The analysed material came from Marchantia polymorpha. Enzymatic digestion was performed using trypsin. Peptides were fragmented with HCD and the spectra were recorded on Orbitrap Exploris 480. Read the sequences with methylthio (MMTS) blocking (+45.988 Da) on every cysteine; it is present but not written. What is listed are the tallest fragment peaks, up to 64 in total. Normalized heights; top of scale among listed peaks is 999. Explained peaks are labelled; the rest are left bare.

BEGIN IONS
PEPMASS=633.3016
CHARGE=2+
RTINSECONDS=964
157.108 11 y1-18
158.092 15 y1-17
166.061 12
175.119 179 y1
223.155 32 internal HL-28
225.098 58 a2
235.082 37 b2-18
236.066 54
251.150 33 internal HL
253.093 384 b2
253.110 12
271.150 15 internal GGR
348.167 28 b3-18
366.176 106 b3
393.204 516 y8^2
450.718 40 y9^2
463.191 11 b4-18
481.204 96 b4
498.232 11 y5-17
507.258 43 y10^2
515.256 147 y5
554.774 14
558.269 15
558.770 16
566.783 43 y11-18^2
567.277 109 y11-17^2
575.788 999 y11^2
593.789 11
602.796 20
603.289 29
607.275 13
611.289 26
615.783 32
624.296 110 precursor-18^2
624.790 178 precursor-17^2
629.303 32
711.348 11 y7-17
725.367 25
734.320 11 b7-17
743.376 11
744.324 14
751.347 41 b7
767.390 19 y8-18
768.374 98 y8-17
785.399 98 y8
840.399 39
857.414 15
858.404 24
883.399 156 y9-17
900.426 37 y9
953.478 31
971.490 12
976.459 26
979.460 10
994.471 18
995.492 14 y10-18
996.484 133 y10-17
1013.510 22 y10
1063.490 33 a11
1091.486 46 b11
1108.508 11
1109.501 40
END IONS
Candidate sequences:
* DHLDGGRPGGER (99%)
Modified residues: none | Molecular formula: C50H80N20O19 | Calculated mass: 1264.5909 Da | Precursor mass error: -1.7 ppm | Cleavages seen: 6 of 11 | Measured neutral mass: 1264.589 Da | Order not shown by the fragments: G5-R7, P8-E11